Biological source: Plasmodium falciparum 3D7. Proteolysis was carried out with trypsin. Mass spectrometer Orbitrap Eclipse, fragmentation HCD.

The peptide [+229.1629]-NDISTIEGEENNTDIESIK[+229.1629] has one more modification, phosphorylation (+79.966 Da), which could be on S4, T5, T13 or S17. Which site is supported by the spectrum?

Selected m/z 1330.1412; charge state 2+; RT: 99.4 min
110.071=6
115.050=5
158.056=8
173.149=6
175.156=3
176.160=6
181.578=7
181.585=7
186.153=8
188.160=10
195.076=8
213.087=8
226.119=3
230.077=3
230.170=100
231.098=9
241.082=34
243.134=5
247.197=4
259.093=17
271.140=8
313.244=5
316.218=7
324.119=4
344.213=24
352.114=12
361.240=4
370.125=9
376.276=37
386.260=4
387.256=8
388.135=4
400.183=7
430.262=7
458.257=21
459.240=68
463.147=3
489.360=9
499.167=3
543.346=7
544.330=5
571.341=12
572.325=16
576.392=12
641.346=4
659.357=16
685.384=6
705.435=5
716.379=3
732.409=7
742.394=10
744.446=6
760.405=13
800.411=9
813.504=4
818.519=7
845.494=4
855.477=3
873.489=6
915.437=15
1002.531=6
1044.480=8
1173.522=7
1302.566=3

[+229.1629]-NDISTIEGEENNT[+79.9663]DIESIK[+229.1629], modified at T13. y3 at 576.392, y4 at 705.435 and y5 at 818.519: consistent with T13, not with S17. The evidence from b5 at 760.405, b6 at 873.489 and b7 at 1002.531 fits T13 and not T5. The modification must be on T13, not on S4, to fit b4 at 659.357, b5 at 760.405 and b7 at 1002.531.

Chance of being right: 99%
Peak assignments:
376.28,y1
489.36,y2
576.39,y3
705.44,y4
818.52,y5
1044.48,y16++
344.21,b1
459.24,b2
572.33,b3
659.36,b4
760.41,b5
873.49,b6
1002.53,b7
641.35,b4-H2O
742.39,b5-H2O
855.48,b6-H2O
316.22,a1
544.33,a3
732.41,a5
845.49,a6
230.17,tag ion